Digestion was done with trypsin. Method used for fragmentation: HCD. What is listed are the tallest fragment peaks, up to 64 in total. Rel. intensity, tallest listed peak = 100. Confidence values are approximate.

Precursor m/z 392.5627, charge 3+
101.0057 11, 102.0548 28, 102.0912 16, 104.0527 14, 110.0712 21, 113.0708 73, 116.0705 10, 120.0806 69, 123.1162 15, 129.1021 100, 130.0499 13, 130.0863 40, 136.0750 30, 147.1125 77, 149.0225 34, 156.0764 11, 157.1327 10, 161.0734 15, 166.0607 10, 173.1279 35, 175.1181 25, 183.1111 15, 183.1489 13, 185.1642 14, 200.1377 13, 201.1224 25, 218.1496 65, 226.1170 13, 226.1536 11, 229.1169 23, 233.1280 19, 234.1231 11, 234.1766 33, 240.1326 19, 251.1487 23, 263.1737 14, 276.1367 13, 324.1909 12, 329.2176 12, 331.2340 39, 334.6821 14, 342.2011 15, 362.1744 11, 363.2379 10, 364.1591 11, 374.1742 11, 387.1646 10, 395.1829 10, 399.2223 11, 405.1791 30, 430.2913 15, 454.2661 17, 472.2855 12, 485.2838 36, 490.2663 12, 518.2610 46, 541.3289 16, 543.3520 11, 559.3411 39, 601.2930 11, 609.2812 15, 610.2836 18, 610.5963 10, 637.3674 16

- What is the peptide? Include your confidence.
  M(+15.99)KELVEVIAK [99%]

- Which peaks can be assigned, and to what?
  147.1125 y1+, 218.1496 y2+, 331.2340 y3+, 559.3411 y5+, 276.1367 b2+, 405.1791 b3+, 518.2610 b4+, 129.1021 y1-H2O+, 130.0863 y1-NH3+, 200.1377 y2-H2O+, 201.1224 y2-NH3+, 541.3289 y5-H2O+, 387.1646 b3-H2O+, 454.2661 b4-CH4SO+, 490.2663 a4+, 324.1909 internal-ELV-H2O, 342.2011 internal-ELV, 102.0548 immonium E, 104.0527 immonium M

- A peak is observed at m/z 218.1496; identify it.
  m/z 218.1496 = y2+; the last 2 residues (AK), charge 1+.